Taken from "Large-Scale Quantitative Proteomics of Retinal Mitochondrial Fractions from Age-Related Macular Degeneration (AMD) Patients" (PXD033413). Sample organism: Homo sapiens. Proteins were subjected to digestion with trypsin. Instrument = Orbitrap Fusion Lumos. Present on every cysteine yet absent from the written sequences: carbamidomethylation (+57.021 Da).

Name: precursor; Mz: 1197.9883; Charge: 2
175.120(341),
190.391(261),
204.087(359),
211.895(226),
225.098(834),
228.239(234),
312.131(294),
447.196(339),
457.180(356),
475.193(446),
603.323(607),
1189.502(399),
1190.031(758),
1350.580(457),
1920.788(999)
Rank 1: HSSYPAGTEDDEGMGEEPSPFR, probability 90%
Modifications: none
Calculated mass: 2393.9706 Da
Intensity explained: 68%
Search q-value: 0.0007
Protein: Bcl2-associated agonist of cell death (BAD, Q92934)
Stretches of unproven order: H1-S2, P5-D10, D11-E17, P18-F21
Peak identities: 175.120: y1 | 603.323: y5 | 1350.580: y12 | 1920.788: y18 | 225.098: b2 | 312.131: b3 | 475.193: b4 | 457.180: b4-H2O | 447.196: a4